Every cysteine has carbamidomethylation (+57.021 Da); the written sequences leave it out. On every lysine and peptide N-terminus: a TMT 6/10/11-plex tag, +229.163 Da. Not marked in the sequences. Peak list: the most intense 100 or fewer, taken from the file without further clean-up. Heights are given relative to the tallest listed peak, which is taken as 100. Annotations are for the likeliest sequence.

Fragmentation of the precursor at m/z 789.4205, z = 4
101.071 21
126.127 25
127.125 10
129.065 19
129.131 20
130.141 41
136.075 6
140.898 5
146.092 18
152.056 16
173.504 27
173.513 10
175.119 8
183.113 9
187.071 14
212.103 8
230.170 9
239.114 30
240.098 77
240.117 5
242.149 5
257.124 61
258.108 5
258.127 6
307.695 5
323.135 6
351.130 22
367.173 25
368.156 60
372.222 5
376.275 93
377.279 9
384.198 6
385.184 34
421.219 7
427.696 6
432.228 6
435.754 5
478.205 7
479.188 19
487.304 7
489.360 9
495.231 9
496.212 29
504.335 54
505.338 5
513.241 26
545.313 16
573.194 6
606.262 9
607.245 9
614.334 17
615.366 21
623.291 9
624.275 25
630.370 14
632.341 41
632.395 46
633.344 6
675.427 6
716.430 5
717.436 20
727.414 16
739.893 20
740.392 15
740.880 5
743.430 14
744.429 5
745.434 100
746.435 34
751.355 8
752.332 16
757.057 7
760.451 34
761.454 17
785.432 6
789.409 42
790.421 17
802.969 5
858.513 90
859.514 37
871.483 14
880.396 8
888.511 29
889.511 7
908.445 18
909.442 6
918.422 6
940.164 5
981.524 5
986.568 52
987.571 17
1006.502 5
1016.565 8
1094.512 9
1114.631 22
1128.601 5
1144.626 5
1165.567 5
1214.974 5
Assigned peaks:
- 101.071: imm Q
- 126.127: reporter
- 127.125: reporter
- 129.065: y1-H2O
- 129.131: reporter
- 130.141: reporter
- 230.170: cleaved tag
- 385.184: internal-QQQ
- 432.228: b2
- 487.304: y2-NH3
- 504.335: y2
- 505.338: y2+i
- 513.241: internal-QQQQ
- 545.313: b3
- 614.334: b4-H2O
- 615.366: y3-NH3
- 632.341: b4
- 632.395: y3
- 633.344: b4+i
- 717.436: a5
- 727.414: b5-H2O
- 743.430: y4-NH3
- 744.429: y4-NH3+i
- 745.434: b5
- 746.435: b5+i
- 760.451: y4
- 761.454: y4+i
- 858.513: b6
- 859.514: b6+i
- 871.483: y5-NH3
- 888.511: y5
- 889.511: y5+i
- 986.568: b7
- 987.571: b7+i
- 1016.565: y6
- 1114.631: b8
- 1144.626: y7
Proposed sequence: SDLSLIQQQQQQQQQQQQQQKQ
P(correct): 99%
Monoisotopic mass: 3153.6532 Da | Intensity explained: 50% | Cleavages seen: 13 of 21 | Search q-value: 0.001 | Protein match: Protein FAM171B (FAM171B, Q6P995) | Specificity: one end was not made by the enzyme | Residues the ladder does not order: S1-D2, K21-Q22

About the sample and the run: The sample was obtained from Homo sapiens. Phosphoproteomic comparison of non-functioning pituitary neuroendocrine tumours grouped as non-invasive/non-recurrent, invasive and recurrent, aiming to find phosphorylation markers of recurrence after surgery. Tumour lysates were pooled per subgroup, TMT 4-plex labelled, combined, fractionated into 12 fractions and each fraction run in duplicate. The sample: material: pituitary tumour tissue; clinical group: non-functioning pituitary tumour; extract: TiO2 phosphopeptide enrichment; tmt channels: non-invasive/non-recurrent (126), invasive (127, 129), recurrent (130); fraction: bRPLC fraction 6. Enzyme: trypsin. MS instrument: LTQ Orbitrap | fragmentation: HCD.